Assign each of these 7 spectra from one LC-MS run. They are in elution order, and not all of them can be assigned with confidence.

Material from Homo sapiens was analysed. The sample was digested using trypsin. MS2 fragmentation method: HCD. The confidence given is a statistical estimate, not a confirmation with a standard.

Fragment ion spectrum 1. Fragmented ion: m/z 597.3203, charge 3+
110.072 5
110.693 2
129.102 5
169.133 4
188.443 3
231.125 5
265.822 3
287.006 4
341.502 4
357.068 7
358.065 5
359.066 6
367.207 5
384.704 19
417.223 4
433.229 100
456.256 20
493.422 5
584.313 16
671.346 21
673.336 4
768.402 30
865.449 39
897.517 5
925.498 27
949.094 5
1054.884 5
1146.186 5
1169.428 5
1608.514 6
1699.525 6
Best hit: KHTPQHPVPPSGAPPSR (0.90)
Protein's organism: Homo sapiens
Peak labels: y9^2+ at 433.229, y9 at 865.449, y8 at 768.402, b8 at 925.498, y7 at 671.346, y4 at 456.256, y8^2+ at 384.704, y6 at 584.313, imm H at 110.072, b3 at 367.207

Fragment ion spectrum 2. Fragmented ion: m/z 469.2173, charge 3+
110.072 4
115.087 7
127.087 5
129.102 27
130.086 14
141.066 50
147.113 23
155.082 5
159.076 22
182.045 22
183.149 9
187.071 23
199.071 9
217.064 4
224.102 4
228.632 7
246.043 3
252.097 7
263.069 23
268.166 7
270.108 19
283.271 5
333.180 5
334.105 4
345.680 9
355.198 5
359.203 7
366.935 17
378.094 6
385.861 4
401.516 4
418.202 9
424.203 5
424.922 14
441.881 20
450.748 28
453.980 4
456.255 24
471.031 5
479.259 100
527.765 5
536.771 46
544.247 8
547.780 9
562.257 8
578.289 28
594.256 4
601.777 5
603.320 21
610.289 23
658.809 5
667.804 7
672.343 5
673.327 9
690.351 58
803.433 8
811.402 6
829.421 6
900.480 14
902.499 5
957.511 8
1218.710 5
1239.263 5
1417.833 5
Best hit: ADM(+15.99)DGPLSNRGEK (0.99)
Protein's organism: Homo sapiens
Peak labels: y9^2+ at 479.259, y6 at 690.351, y10^2+ at 536.771, y8^2+ at 450.748, y11-CH4SO^2+ at 578.289, y1-H2O at 129.102, b2 at 187.071, y1 at 147.113, y11^2+ at 610.289, DM(+15.99) internal at 263.069, a2 at 159.076, y5 at 603.320, b3-CH4SO at 270.108, y1-NH3 at 130.086, y6^2+ at 345.680, y6-NH3 at 673.327, y7 at 803.433, y9 at 957.511, GPL internal at 268.166, y12^2+ at 667.804, DM(+15.99)D internal at 378.094, GPLS internal at 355.198, GP internal at 155.082, y11-NH3^2+ at 601.777, y6-H2O at 672.343, GP-CO internal at 127.087, y10-H2O^2+ at 527.765, y3 at 333.180, b3 at 334.105

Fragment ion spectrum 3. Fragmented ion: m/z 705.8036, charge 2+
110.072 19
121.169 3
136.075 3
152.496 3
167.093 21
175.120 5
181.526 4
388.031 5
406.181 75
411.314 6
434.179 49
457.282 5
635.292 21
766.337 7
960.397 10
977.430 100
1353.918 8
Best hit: (-17.03)-QQGHPNMGGSMQR (0.90)
Protein's organism: Homo sapiens
Peak labels: y9 at 977.430, a4 at 406.181, b4 at 434.179, y6 at 635.292, imm H at 110.072, y9-NH3 at 960.397, y7 at 766.337, y1 at 175.120

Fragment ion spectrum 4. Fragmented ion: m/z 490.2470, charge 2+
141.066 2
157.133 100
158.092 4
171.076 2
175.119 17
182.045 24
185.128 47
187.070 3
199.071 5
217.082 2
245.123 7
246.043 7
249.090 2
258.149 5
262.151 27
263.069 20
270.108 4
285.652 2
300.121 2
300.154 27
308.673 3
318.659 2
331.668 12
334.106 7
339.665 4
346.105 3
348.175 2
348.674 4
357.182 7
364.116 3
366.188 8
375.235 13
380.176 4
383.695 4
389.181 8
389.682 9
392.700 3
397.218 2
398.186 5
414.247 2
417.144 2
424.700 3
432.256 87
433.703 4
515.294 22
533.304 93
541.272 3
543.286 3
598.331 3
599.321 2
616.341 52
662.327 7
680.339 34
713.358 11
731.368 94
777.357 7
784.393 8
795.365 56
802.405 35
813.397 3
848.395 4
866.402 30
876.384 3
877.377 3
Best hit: LADM(+15.99)TGLSR (0.99)
Protein's organism: Homo sapiens
Peak labels: a2 at 157.133, y7-CH4SO at 731.368, y5 at 533.304, y4 at 432.256, y7 at 795.365, y6-CH4SO at 616.341, b2 at 185.128, y8-CH4SO at 802.405, y6 at 680.339, y8 at 866.402, y2 at 262.151, b3 at 300.154, y5-H2O at 515.294, DM(+15.99) internal at 263.069, y1 at 175.119, y3 at 375.235, y6-H2O^2+ at 331.668, y7-H2O^2+ at 389.181, y7-CH4SO^2+ at 366.188, ADM(+15.99) internal at 334.106, y2-NH3 at 245.123, y7-H2O at 777.357, y6-H2O at 662.327, y5-H2O^2+ at 258.149, y7^2+ at 398.186, y8-H2O at 848.395, y8^2+ at 433.703, y1-NH3 at 158.092, DM(+15.99)T-H2O internal at 346.105, DM(+15.99)T internal at 364.116, y8-H2O^2+ at 424.700, AD internal at 187.070, M(+15.99)T internal at 249.090, y4-H2O at 414.247

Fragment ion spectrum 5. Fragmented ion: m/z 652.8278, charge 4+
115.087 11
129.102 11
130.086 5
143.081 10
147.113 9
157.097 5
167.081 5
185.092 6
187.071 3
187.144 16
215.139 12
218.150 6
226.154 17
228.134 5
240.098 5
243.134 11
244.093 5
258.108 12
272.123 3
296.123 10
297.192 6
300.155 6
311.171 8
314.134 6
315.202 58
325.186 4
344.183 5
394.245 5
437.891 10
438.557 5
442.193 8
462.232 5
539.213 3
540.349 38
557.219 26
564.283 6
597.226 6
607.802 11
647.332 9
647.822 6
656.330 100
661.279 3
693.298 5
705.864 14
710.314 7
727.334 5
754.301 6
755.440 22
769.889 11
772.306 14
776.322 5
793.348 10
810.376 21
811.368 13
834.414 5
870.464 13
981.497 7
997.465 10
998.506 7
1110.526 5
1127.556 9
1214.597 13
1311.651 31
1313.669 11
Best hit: AAENGNGLTLEGAVPSEQDSQPKPAK (0.99)
Protein's organism: Homo sapiens
Peak labels: y12^2+ at 656.330, y3 at 315.202, y5 at 540.349, y12 at 1311.651, PSEQD internal at 557.219, y7 at 755.440, b9-H2O at 810.376, PK internal at 226.154, LT-CO internal at 187.144, y13^2+ at 705.864, y11 at 1214.597, y8 at 870.464, LT internal at 215.139, EQ internal at 258.108, y11^2+ at 607.802, y15^2+ at 769.889, a2 at 115.087, y1-H2O at 129.102, LE internal at 243.134, b2 at 143.081, PSE-H2O internal at 296.123, y12^3+ at 437.891, y1 at 147.113, y10 at 1127.556, PSEQ internal at 442.193, y9-NH3 at 981.497, b8-NH3 at 710.314, y12-NH3^2+ at 647.822, PSE internal at 314.134, y10^2+ at 564.283, LEG internal at 300.155, y3-H2O at 297.192, PS internal at 185.092, b7-NH3 at 597.226, y2 at 218.150, PS-CO internal at 157.097, EQ-H2O internal at 240.098, GAV internal at 228.134, PS-H2O internal at 167.081, b8 at 727.334, PKPA internal at 394.245, TLE internal at 344.183, y16^2+ at 834.414, EN internal at 244.093, y1-NH3 at 130.086, GAVP internal at 325.186, EG internal at 187.071, b3 at 272.123, b6-H2O at 539.213

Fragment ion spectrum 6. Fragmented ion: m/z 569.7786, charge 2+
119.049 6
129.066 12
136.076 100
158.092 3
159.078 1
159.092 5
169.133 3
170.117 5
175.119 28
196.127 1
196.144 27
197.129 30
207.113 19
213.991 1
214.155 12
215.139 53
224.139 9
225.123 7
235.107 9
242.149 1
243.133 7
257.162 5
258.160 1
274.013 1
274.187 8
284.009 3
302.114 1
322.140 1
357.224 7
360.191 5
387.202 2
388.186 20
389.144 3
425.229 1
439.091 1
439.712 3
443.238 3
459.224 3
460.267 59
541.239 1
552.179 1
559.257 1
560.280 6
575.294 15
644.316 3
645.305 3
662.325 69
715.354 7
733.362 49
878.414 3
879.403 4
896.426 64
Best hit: Q(+0.98)IYASDWVR (0.80); else QIYASDWVR via the M+1 peak (0.15)
Protein's organism: Homo sapiens
Peak labels under the best match: imm Y at 136.076, y5 at 662.325, y7 at 896.426, y3 at 460.267, a2 at 215.139, y6 at 733.362, y1 at 175.119, b3-H2O at 388.186, YA-CO internal at 207.113, y4 at 575.294, YA internal at 235.107, y2 at 274.187, b2 at 243.133, y6-H2O at 715.354, b2-H2O at 225.123, y2-NH3 at 257.162, imm W at 159.092, y7-NH3 at 879.403, b4-H2O at 459.224, y7-H2O at 878.414, y1-NH3 at 158.092, SDW internal at 389.144, y5-NH3 at 645.305, y3-NH3 at 443.238, y5-H2O at 644.316, y7-H2O^2+ at 439.712, AS internal at 159.078, YAS internal at 322.140, DW internal at 302.114

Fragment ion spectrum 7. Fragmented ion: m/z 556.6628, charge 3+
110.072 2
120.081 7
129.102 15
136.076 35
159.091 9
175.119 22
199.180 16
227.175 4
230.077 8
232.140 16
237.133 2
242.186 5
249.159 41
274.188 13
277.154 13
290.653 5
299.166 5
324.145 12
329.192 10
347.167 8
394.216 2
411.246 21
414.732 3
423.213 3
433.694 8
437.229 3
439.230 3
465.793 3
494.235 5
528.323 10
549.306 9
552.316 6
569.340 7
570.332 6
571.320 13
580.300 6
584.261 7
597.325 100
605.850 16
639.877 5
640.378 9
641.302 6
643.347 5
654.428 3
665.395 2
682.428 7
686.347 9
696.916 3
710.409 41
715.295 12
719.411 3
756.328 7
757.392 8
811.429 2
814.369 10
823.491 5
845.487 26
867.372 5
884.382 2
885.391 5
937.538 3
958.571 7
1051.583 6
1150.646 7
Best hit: YLLKVNNLIWHVR (0.99)
Protein's organism: Homo sapiens
Peak labels: y4 at 597.325, a2 at 249.159, y5 at 710.409, imm Y at 136.076, b7 at 845.487, y1 at 175.119, y3 at 411.246, LL-CO internal at 199.180, b2 at 277.154, y2 at 274.188, WH internal at 324.145, imm W at 159.091, y9 at 1150.646, b8 at 958.571, y8 at 1051.583, y4-NH3 at 580.300, y6 at 823.491, LK internal at 242.186, y4^2+ at 299.166, y4-NH3^2+ at 290.653, y10^2+ at 639.877, LL internal at 227.175, b7-NH3^2+ at 414.732, y7 at 937.538, WHV internal at 423.213, IWH internal at 437.229, y3-NH3 at 394.216, imm H at 110.072, HV internal at 237.133